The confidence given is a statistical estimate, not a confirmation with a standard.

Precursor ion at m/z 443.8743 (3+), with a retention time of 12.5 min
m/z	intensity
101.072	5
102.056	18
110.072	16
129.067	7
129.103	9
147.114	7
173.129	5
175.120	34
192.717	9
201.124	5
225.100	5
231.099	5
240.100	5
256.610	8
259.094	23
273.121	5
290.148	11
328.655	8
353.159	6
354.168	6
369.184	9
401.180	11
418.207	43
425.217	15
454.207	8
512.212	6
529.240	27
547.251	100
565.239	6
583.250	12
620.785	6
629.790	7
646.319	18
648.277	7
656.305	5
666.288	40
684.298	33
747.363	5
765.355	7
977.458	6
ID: AGSHTETVEQDR (high)
Modifications: none; Calculated mass: 1328.5957 Da; Bonds covered: 10 of 11; Protein match: Cornulin (CRNN, Q9UBG3); Taxon: Homo sapiens; Neutral mass: 1328.601 Da; Residues whose order the peaks leave open: S3-H4
Assigned peaks: 101.072 = a2+ | 102.056 = imm(E) | 110.072 = imm(H) | 129.067 = b2+ | 173.129 = internal-TV-CO | 175.120 = y1+ | 201.124 = internal-TV | 225.100 = internal-SH | 231.099 = internal-TE | 273.121 = y2-NH3+ | 290.148 = y2+ | 353.159 = b4+ | 401.180 = y3-NH3+ | 418.207 = y3+ | 454.207 = b5+ | 529.240 = y4-H2O+ | 547.251 = y4+ | 565.239 = b6-H2O+ | 583.250 = b6+ | 620.785 = y11-H2O++ | 629.790 = y11++ | 646.319 = y5+ | 656.305 = a7+ | 666.288 = b7-H2O+ | 684.298 = b7+ | 747.363 = y6+ | 765.355 = b8-H2O+ | 977.458 = y8+

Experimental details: Taxon: Homo sapiens. Conditions of this sample: material: saliva; clinical group: healthy. Ions fragmented via HCD.